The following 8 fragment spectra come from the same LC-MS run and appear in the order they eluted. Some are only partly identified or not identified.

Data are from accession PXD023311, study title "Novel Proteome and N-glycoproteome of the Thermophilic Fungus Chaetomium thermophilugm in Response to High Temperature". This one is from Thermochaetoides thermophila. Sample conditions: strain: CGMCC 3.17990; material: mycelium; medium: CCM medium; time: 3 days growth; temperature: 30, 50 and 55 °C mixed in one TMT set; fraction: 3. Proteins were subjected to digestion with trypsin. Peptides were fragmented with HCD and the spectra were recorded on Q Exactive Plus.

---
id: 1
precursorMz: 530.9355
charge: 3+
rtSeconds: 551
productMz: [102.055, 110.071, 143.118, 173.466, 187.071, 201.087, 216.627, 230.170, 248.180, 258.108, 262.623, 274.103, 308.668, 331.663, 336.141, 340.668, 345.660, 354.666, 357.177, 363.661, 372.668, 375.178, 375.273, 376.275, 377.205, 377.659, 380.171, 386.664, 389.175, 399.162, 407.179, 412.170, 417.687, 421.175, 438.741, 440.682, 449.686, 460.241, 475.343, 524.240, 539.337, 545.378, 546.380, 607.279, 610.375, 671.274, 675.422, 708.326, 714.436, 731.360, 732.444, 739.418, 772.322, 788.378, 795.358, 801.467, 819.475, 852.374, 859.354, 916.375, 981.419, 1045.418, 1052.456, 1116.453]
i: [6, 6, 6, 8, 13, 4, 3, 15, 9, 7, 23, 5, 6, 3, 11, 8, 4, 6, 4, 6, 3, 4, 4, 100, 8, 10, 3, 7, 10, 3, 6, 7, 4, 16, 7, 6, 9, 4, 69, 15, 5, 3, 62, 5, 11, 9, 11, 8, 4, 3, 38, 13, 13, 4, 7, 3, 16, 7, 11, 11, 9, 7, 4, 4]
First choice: (tmt)-MM(diox)M(ox)TSGEAVK(tmt)
P(correct): 45%
Alternatives: (tmt)-M(diox)MM(ox)TSGEAVK(tmt) (confidence 45%)
Taxon: Chaetomium thermophilum
Marked peaks under the best match: 102.055 = immonium E, 187.071 = int. GE, 201.087 = int. EA, 230.170 = cleaved tag, 258.108 = int. GEA, 274.103 = int. SGE, 357.177 = int. GEAV, 376.275 = y(1), 475.343 = y(2), 524.240 = b(2), 546.380 = y(3), 607.279 = y(9)-NH3^2+, 671.274 = b(3), 675.422 = y(4), 708.326 = b(4)-CH4SO, 714.436 = y(5)-H2O, 732.444 = y(5), 772.322 = b(4), 795.358 = b(5)-CH4SO, 801.467 = y(6)-H2O, 819.475 = y(6), 852.374 = b(6)-CH4SO, 859.354 = b(5), 916.375 = b(6), 981.419 = b(7)-CH4SO, 1045.418 = b(7), 1052.456 = b(8)-CH4SO, 1116.453 = b(8)

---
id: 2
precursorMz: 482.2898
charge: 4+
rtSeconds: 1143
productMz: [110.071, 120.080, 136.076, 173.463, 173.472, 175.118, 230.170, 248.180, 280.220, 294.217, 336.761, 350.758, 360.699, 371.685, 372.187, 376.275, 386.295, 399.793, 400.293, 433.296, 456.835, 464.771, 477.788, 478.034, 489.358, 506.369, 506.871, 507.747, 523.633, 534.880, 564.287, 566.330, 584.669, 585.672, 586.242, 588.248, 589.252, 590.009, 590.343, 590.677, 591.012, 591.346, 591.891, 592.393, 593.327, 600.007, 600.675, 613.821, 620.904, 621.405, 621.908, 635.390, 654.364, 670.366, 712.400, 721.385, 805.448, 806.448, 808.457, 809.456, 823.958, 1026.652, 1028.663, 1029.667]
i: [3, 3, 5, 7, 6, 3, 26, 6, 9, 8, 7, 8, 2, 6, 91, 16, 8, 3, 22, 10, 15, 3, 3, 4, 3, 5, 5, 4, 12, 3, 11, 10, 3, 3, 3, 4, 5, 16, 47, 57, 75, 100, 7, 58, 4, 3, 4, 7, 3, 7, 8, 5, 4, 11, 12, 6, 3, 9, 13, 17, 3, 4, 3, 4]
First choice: none found

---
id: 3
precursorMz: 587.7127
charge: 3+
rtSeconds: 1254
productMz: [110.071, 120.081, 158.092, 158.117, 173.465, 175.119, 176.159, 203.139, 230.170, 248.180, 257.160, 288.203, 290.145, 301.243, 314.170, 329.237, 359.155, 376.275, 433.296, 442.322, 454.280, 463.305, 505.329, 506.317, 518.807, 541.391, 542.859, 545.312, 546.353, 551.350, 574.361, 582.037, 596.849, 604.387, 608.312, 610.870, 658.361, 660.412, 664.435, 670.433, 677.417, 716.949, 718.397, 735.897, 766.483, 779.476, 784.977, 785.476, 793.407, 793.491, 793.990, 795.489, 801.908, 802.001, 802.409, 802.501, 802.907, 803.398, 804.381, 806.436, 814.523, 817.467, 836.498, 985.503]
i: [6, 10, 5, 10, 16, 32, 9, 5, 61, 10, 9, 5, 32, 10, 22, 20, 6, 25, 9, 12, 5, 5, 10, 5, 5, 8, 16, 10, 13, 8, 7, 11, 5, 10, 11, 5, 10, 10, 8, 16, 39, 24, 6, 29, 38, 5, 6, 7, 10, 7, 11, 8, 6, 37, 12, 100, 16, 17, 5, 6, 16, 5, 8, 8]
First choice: (tmt)-VIVE(cam)K(tmt)PFGK(tmt)
P(correct): 75%
Marked peaks: 120.081 = immonium F, 230.170 = cleaved tag, 301.243 = a(1), 329.237 = b(1), 376.275 = y(1), 433.296 = y(2), 442.322 = b(2), 541.391 = b(3), 542.859 = b(5)^2+, 582.037 = precursor-NH3^3+, 610.870 = y(6)^2+, 660.412 = y(7)^2+, 677.417 = y(4), 716.949 = y(8)^2+

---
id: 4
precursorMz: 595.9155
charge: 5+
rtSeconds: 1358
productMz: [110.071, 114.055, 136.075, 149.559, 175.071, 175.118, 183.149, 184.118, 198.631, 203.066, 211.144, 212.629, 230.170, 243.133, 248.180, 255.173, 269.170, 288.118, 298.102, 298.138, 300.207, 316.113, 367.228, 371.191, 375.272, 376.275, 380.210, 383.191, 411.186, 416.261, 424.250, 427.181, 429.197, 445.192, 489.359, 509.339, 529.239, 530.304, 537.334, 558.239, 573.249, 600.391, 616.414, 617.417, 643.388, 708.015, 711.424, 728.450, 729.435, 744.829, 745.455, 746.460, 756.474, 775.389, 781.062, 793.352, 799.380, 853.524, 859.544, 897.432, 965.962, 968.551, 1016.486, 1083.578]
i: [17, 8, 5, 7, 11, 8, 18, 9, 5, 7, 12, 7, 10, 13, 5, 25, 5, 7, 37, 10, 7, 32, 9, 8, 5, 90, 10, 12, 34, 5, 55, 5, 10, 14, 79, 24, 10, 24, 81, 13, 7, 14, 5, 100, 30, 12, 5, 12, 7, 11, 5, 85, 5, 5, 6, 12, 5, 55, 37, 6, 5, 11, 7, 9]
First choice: (tmt)-HGLPPIVTHNMVNDHDDPILNQIR as its M+1 isotope
P(correct): 99%
Modifications: a TMT 6/10/11-plex tag on the N-terminus; Molecular formula: C127[13C]4H209N38[15N]O38S; Backbone bonds with an ion: 15 of 23; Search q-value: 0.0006; Taxon: Chaetomium thermophilum
Marked peaks: 110.071 = immonium H, 175.118 = y(1), 184.118 = b(1)^2+, 212.629 = b(2)^2+, 230.170 = cleaved tag, 269.170 = b(3)^2+, 367.228 = b(1), 416.261 = y(3), 424.250 = b(2), 509.339 = a(3), 530.304 = y(4), 537.334 = b(3), 643.388 = y(5), 708.015 = b(17)^3+, 756.474 = y(6), 781.062 = y(20)^3+, 853.524 = y(7), 897.432 = y(15)^2+, 965.962 = y(16)^2+, 968.551 = y(8), 1016.486 = y(17)^2+, 1083.578 = y(9)

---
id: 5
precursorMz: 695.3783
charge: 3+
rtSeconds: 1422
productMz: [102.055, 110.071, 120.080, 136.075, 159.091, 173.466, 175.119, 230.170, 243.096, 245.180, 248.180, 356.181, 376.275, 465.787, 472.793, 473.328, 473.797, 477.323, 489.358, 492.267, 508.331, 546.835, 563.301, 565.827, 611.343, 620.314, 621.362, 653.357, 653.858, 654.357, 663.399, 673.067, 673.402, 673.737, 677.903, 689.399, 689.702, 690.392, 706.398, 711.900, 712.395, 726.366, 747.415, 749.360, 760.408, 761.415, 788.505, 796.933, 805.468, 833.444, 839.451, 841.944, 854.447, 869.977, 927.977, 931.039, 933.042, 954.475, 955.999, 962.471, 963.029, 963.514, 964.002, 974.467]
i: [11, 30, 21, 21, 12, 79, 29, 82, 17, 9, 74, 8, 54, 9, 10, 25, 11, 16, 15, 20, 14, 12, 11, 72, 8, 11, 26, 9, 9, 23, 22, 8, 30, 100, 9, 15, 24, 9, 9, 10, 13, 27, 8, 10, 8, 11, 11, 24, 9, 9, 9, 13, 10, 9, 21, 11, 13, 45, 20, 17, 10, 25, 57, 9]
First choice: (tmt)-FDAYLDAE(cam)NK(tmt)INR
P(correct): 55%
Marked peaks: 120.080 = immonium F, 136.075 = immonium Y, 175.119 = y(1), 230.170 = cleaved tag, 492.267 = b(2), 563.301 = b(3), 565.827 = y(7)^2+, 689.702 = precursor-NH3^3+, 726.366 = b(4), 761.415 = y(10)^2+, 796.933 = y(11)^2+, 839.451 = b(5), 841.944 = b(10)^2+, 854.447 = y(12)^2+, 954.475 = b(6)

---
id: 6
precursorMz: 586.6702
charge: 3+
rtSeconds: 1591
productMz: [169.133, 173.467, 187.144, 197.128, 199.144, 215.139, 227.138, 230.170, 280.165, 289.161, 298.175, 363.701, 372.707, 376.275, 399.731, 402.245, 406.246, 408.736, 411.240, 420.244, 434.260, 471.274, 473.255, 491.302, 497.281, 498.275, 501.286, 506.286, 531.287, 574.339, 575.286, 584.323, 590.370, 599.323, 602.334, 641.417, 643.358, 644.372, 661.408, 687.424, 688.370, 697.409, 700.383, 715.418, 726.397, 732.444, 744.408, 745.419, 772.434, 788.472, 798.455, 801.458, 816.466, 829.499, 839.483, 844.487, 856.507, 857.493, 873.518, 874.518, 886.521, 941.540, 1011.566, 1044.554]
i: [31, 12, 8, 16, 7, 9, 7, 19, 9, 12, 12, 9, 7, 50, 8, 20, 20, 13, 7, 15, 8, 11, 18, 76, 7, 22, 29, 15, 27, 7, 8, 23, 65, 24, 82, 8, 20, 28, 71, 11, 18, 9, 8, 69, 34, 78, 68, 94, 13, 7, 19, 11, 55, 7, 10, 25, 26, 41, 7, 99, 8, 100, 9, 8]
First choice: (tmt)-AAETLTPVTLELGGR as its M+1 isotope
P(correct): 99%
Modifications: a TMT 6/10/11-plex tag on the N-terminus; Molecular formula: C74[13C]4H134N19[15N]O25; Backbone bonds with an ion: 10 of 14; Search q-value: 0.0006; Taxon: Chaetomium thermophilum
Marked peaks: 230.170 = cleaved tag, 280.165 = int. TPV-H2O, 289.161 = y(3), 298.175 = int. TPV, 402.245 = y(4), 471.274 = y(9)^2+, 501.286 = b(3), 531.287 = y(5), 574.339 = a(4), 584.323 = b(4)-H2O, 602.334 = b(4), 644.372 = y(6), 687.424 = a(5), 697.409 = b(5)-H2O, 715.418 = b(5), 745.419 = y(7), 788.472 = a(6), 798.455 = b(6)-H2O, 816.466 = b(6), 844.487 = y(8), 941.540 = y(9)

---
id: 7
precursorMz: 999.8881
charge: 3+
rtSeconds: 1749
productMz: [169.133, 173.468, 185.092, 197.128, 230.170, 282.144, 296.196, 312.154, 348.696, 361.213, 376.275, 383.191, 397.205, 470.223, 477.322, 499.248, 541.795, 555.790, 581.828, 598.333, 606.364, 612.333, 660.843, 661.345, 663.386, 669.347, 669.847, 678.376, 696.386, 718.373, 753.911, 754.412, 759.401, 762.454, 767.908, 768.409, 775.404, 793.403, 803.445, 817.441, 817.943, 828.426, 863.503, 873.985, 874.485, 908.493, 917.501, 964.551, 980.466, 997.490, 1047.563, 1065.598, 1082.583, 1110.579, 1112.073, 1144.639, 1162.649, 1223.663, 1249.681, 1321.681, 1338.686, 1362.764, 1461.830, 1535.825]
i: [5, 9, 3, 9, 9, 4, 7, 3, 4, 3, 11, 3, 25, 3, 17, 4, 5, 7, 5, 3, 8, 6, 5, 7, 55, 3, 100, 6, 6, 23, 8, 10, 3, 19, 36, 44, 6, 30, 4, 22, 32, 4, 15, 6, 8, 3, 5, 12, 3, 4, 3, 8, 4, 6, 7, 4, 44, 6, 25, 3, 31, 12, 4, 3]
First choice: (tmt)-RYEN(deam)GFILDPVVISPTTTVGETK(tmt) as its M+2 isotope
P(correct): 90%
Modifications: a TMT 6/10/11-plex tag on the N-terminus, deamidation on N4 and a TMT 6/10/11-plex tag on K23; Molecular formula: C130[13C]8H221N29[15N]2O42; Backbone bonds with an ion: 19 of 22; Taxon: Chaetomium thermophilum
Marked peaks: 169.133 = int. PV-CO, 185.092 = int. SP, 197.128 = int. PV, 230.170 = cleaved tag, 296.196 = int. PVV, 312.154 = int. DPV, 376.275 = y(1), 397.205 = b(4)^2+, 477.322 = y(2), 499.248 = b(6)^2+, 555.790 = b(7)^2+, 581.828 = y(9)^2+, 606.364 = y(3), 612.333 = b(8)^2+, 660.843 = b(9)-H2O^2+, 661.345 = b(3)-NH3, 663.386 = y(4), 669.847 = b(9)^2+, 678.376 = b(3), 718.373 = b(10)^2+, 759.401 = b(11)-NH3^2+, 762.454 = y(5), 767.908 = b(11)^2+, 768.409 = b(11)^2+ isotope, 793.403 = b(4), 817.441 = b(12)^2+, 817.943 = b(12)^2+ isotope, 863.503 = y(6), 873.985 = b(13)^2+, 874.485 = b(13)^2+ isotope, 908.493 = b(14)-H2O^2+, 917.501 = b(14)^2+, 964.551 = y(7), 980.466 = b(6)-NH3, 997.490 = b(6), 1065.598 = y(8), 1082.583 = a(7), 1110.579 = b(7), 1144.639 = y(9)-H2O, 1162.649 = y(9), 1223.663 = b(8), 1249.681 = y(10), 1338.686 = b(9), 1362.764 = y(11), 1461.830 = y(12)

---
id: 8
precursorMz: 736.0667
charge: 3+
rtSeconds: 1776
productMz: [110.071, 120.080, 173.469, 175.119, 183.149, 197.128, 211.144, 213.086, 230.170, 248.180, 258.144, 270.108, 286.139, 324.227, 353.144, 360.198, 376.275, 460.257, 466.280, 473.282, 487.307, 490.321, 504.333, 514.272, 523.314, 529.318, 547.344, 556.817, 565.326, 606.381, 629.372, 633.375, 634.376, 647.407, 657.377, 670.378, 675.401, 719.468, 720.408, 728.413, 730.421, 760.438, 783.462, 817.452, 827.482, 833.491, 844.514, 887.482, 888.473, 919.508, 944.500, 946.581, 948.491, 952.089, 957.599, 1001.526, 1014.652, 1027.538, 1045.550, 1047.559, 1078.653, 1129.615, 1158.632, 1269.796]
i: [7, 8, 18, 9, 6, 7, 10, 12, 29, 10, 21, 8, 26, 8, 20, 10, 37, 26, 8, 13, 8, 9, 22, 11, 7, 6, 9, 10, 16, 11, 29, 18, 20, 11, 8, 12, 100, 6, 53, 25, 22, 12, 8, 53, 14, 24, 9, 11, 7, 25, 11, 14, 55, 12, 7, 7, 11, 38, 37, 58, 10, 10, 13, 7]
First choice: (tmt)-FLGQPDGTIVMSTGVIGQR as its M+1 isotope
P(correct): 99%
Modifications: a TMT 6/10/11-plex tag on the N-terminus; Molecular formula: C94[13C]4H162N25[15N]O29S; Backbone bonds with an ion: 14 of 18; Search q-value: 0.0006; Taxon: Chaetomium thermophilum
Marked peaks: 120.080 = immonium F, 175.119 = y(1), 213.086 = int. PD, 230.170 = cleaved tag, 258.144 = int. TGV, 270.108 = int. PDG, 360.198 = y(3), 473.282 = y(4), 490.321 = b(2), 547.344 = b(3), 629.372 = y(6), 647.407 = a(4), 675.401 = b(4), 730.421 = y(7), 817.452 = y(8), 887.482 = b(6), 944.500 = b(7), 948.491 = y(9), 1027.538 = b(8)-H2O, 1045.550 = b(8), 1047.559 = y(10), 1158.632 = b(9)